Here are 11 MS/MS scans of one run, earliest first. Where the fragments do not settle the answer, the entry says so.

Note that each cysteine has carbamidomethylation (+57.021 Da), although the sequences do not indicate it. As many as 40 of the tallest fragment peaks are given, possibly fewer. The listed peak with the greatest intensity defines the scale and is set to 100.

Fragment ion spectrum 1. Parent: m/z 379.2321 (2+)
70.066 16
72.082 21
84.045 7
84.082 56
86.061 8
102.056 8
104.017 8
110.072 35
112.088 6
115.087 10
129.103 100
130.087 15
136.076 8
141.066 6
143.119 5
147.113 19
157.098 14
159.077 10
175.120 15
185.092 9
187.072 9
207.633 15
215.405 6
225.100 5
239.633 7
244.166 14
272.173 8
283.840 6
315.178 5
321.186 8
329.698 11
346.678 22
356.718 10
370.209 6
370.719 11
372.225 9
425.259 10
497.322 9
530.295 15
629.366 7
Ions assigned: 70.066 immonium P, 72.082 immonium V, 84.082 immonium K-NH3, 129.103 y1-H2O, 130.087 y1-NH3, 147.113 y1, 370.719 precursor-NH3(2+), 372.225 y4, 629.366 y7
ID: KAVSPGAK 90%
Mods: none | Molecular formula: C33H60N10O10 | Theoretical neutral mass: 756.4494 Da | Precursor error: +0.3 ppm | Backbone bonds with an ion: 3 of 7 | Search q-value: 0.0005 | Neutral mass: 756.450 Da

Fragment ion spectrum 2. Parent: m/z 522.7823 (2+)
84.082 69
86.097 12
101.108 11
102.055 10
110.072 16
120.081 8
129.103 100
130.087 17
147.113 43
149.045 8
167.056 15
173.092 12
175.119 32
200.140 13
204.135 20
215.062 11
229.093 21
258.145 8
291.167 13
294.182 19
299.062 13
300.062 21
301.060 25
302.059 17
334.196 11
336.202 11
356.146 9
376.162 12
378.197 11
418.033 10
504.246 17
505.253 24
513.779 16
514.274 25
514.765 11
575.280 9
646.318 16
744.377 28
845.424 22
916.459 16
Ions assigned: 84.082 immonium K-NH3, 86.097 immonium L/I, 101.108 a1, 102.055 immonium E, 129.103 y1-H2O, 130.087 y1-NH3, 147.113 y1, 200.140 b2, 258.145 y2-H2O, 356.146 internal PEE, 513.779 precursor-H2O(2+), 514.274 precursor-NH3(2+), 744.377 y6, 845.424 y7, 916.459 y8
ID: KATPEEIEK 99%
Mods: none | Molecular formula: C45H77N11O17 | Theoretical neutral mass: 1043.5499 Da | Precursor error: +0.2 ppm | Backbone bonds with an ion: 4 of 8 | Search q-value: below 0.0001 | Neutral mass: 1043.550 Da

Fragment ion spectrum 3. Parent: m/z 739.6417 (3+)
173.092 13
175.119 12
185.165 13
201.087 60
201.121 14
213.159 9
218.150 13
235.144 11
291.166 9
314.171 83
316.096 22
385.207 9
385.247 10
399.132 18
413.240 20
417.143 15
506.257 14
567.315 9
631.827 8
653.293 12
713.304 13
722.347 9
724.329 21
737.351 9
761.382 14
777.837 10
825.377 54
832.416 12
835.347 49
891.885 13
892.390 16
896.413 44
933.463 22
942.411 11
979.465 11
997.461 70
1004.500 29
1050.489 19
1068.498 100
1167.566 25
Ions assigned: 201.121 y2-NH3, 218.150 y2, 316.096 b3-H2O, 417.143 b4-H2O, 713.304 y12(2+), 737.351 y6, 777.837 y13(2+), 835.347 y14(2+), 891.885 y15(2+), 892.390 y15(2+) 13C, 942.411 y16(2+)
ID: EGM[Oxidation]TIDESDEDNKNFEEAK 90%
Mods: oxidation on M3 | Molecular formula: C89H137N23O41S | Theoretical neutral mass: 2215.9063 Da | Precursor error: -1.4 ppm | Backbone bonds with an ion: 7 of 18 | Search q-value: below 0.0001 | Neutral mass: 2215.903 Da

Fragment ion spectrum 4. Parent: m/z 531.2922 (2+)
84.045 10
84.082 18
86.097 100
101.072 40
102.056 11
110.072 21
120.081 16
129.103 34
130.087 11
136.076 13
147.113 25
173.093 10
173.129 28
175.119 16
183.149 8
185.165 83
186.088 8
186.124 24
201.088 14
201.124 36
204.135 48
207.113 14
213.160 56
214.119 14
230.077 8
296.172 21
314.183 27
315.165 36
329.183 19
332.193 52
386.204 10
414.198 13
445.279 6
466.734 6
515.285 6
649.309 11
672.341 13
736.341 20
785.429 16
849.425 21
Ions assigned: 86.097 immonium L/I, 175.119 y1, 185.165 a2, 213.160 b2, 214.119 internal GGV, 315.165 internal LSGG, 649.309 y6, 672.341 y7-CH4SO, 736.341 y7, 785.429 y8-CH4SO, 849.425 y8
ID: IVLSGGVM[Oxidation]NR 90%
Mods: oxidation on M8 | Molecular formula: C44H80N14O14S | Theoretical neutral mass: 1060.5699 Da | Precursor error: -0.1 ppm | Backbone bonds with an ion: 4 of 9 | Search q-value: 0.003 | Neutral mass: 1060.570 Da

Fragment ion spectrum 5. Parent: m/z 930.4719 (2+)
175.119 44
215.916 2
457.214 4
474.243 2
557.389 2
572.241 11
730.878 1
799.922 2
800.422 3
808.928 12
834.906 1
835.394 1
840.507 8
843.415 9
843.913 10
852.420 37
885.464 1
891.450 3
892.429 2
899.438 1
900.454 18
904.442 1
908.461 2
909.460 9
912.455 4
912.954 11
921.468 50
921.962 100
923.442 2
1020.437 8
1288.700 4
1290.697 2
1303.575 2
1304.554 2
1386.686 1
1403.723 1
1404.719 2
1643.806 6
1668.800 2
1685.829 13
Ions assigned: 175.119 y1, 457.214 b4, 557.389 y4, 572.241 b5, 799.922 y14-H2O(2+), 800.422 y14-NH3(2+), 808.928 y14(2+), 834.906 b15-NH3(2+), 840.507 y7, 843.415 b15(2+), 843.913 b15(2+) 13C, 921.468 precursor-H2O(2+), 921.962 precursor-NH3(2+), 1020.437 b9, 1288.700 y11, 1403.723 y12, 1404.719 y12 13C, 1668.800 b15-NH3, 1685.829 b15
ID: NEGRDYVGEGPEILRR 90%
Mods: none | Molecular formula: C78H126N26O27 | Theoretical neutral mass: 1858.9286 Da | Precursor error: +0.4 ppm | Backbone bonds with an ion: 6 of 15 | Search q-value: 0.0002 | Neutral mass: 1858.929 Da

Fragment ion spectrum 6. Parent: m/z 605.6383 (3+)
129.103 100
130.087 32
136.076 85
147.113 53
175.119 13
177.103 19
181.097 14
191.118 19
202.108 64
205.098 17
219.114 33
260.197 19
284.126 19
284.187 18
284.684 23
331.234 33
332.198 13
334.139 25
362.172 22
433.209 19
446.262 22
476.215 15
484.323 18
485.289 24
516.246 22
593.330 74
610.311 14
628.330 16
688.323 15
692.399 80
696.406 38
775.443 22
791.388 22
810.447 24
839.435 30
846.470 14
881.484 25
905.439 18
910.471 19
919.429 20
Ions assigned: 129.103 y1-H2O, 130.087 y1-NH3, 136.076 immonium Y, 147.113 y1, 260.197 y2, 284.126 b3-H2O, 331.234 y3, 334.139 internal FDA, 362.172 internal PTY, 433.209 internal VFDA, 446.262 y4, 476.215 internal PTYN, 593.330 y5, 628.330 b6, 692.399 y6, 791.388 b7, 839.435 y7, 846.470 y8-CH4SO, 905.439 b8, 910.471 y8
ID: [Acetyl]-ASTKPTYNAM[Oxidation]VFDAIK 99%
Mods: acetylation on the N-terminus and oxidation on M10 | Molecular formula: C81H127N19O26S | Theoretical neutral mass: 1813.8920 Da | Precursor error: +0.6 ppm | Backbone bonds with an ion: 10 of 15 | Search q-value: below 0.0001 | Neutral mass: 1813.893 Da

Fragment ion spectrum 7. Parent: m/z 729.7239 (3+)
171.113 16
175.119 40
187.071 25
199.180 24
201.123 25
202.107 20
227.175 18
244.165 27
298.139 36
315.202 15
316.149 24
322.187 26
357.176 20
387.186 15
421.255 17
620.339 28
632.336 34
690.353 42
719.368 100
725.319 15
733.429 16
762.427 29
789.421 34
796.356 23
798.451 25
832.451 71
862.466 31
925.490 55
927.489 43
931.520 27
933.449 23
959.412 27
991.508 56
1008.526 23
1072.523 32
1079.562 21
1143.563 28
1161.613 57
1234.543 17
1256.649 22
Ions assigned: 175.119 y1, 632.336 y5, 719.368 y6, 798.451 b8, 832.451 y7, 927.489 b9, 931.520 y8, 1256.649 b12
ID: KGNNLATVELSEVLSSEQLR 90%
Mods: none | Molecular formula: C92H159N27O34 | Theoretical neutral mass: 2186.1543 Da | Precursor error: -2.0 ppm | Backbone bonds with an ion: 7 of 19 | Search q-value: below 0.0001 | Neutral mass: 2186.150 Da
Likely co-fragmented peptide: DSLAM[Oxidation]YNNLVFR (2+), giving 316.149 b3, 322.187 y2, 387.186 b4, 421.255 y3, 762.427 y6, 925.490 y7, 1072.523 y8, 1143.563 y9

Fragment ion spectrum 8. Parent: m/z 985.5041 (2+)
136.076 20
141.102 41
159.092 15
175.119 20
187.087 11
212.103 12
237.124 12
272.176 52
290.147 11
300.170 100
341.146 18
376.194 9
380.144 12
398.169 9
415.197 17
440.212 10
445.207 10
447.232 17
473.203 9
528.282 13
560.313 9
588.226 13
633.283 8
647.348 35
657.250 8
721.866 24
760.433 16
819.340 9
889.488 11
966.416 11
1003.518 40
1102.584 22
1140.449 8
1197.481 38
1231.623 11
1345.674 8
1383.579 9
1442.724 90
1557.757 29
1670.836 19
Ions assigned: 159.092 immonium W, 175.119 y1, 212.103 internal PN, 272.176 a2, 300.170 b2, 341.146 internal PNE, 376.194 y3, 415.197 internal WLD, 440.212 internal LDPN, 447.232 y4, 528.282 b4, 560.313 y5, 647.348 y6, 721.866 y13(2+), 760.433 y7, 1003.518 y9, 1102.584 y10, 1231.623 y11, 1345.674 y12, 1442.724 y13, 1557.757 y14, 1670.836 y15
ID: IWLDPNEVNEISLANSR 99%
Mods: none | Molecular formula: C86H136N24O29 | Theoretical neutral mass: 1968.9905 Da | Precursor error: +1.6 ppm | Backbone bonds with an ion: 13 of 16 | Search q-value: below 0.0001 | Neutral mass: 1968.994 Da

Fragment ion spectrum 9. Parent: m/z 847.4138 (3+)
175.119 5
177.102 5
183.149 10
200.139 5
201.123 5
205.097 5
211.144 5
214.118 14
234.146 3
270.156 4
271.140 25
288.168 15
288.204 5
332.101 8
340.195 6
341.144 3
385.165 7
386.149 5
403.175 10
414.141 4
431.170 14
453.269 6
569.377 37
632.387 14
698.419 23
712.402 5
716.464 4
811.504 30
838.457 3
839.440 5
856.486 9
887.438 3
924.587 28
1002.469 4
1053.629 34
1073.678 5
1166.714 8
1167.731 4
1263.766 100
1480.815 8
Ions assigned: 175.119 y1, 200.139 a2, 839.440 y7
ID: NLPDQVTEGVDFGDTLLDIDHAR 60% or another sequence or form 40%
Neutral mass: 2539.220 Da
Likely co-fragmented peptide: VNGCPIELLEPAILR (2+), giving 214.118 b2, 271.140 b3, 288.204 y2, 431.170 b4, 569.377 y5, 698.419 y6, 811.504 y7, 924.587 y8, 1053.629 y9, 1166.714 y10, 1263.766 y11, 1480.815 y13

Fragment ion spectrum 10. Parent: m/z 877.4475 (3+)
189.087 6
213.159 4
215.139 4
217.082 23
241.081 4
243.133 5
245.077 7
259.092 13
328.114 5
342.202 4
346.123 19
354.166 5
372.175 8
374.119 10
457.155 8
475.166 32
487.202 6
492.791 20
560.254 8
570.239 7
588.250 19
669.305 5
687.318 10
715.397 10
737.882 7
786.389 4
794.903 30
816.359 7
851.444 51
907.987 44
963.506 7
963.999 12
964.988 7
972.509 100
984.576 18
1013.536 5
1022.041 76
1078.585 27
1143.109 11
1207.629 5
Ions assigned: 189.087 a2, 213.159 internal LV, 215.139 internal EL-CO, 217.082 b2, 241.081 internal EE-H2O, 243.133 internal EL, 245.077 internal DE, 259.092 internal EE, 328.114 b3-H2O, 342.202 internal ELV, 346.123 b3, 354.166 internal EEL-H2O, 372.175 internal EEL, 374.119 internal DEE, 457.155 b4-H2O, 475.166 b4, 487.202 internal DEEL, 492.791 y8(2+), 560.254 a5, 570.239 b5-H2O, 588.250 b5, 669.305 b6-H2O, 687.318 b6, 715.397 y6, 737.882 y12(2+), 786.389 y13-NH3(2+), 794.903 y13(2+), 816.359 b7, 851.444 y14(2+), 907.987 y15(2+), 963.506 y16-H2O(2+), 963.999 y16-NH3(2+), 972.509 y16(2+), 984.576 y8, 1013.536 y17-NH3(2+), 1022.041 y17(2+), 1078.585 y18(2+), 1143.109 y19(2+), 1207.629 y20(2+)
ID: TDEELVEIINNNFDLRPGCLLR 99%
Mods: only the fixed ones | Molecular formula: C113H184N32O38S | Theoretical neutral mass: 2629.3170 Da | Precursor error: +1.4 ppm | Backbone bonds with an ion: 11 of 21 | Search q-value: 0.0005 | Neutral mass: 2629.321 Da

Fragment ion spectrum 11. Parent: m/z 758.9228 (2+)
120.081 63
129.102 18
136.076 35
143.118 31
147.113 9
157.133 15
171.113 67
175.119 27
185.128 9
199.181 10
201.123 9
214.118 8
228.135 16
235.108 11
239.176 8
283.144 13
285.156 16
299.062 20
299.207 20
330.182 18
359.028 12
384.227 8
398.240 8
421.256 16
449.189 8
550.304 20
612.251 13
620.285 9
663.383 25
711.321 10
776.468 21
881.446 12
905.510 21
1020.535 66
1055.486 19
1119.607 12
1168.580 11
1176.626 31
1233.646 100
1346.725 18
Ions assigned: 120.081 immonium F, 143.118 a2, 157.133 internal AI-CO, 171.113 b2, 175.119 y1, 185.128 internal AI, 214.118 internal GGV, 228.135 internal IGG, 398.240 b5, 421.256 y3, 550.304 y4, 663.383 y5, 776.468 y6, 905.510 y7, 1020.535 y8, 1119.607 y9, 1176.626 y10, 1233.646 y11, 1346.725 y12
ID: VAIGGVDELLEFVR 99%
Mods: none | Molecular formula: C69H113N17O21 | Theoretical neutral mass: 1515.8297 Da | Precursor error: +0.9 ppm | Backbone bonds with an ion: 11 of 13 | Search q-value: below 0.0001 | Neutral mass: 1515.831 Da

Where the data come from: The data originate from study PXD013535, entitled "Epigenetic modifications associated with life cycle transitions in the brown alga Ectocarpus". Sample from Ectocarpus siliculosus. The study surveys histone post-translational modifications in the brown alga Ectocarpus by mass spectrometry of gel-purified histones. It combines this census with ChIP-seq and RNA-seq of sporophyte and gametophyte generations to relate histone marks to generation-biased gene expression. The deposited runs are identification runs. Recorded for this sample: strain: Ec32; material: histones from isolated nuclei; extract: acid-extracted histones, SDS-PAGE gel band, protease digest. Enzyme: trypsin. The peptide ions were fragmented by HCD; the mass spectrometer was Q Exactive HF-X.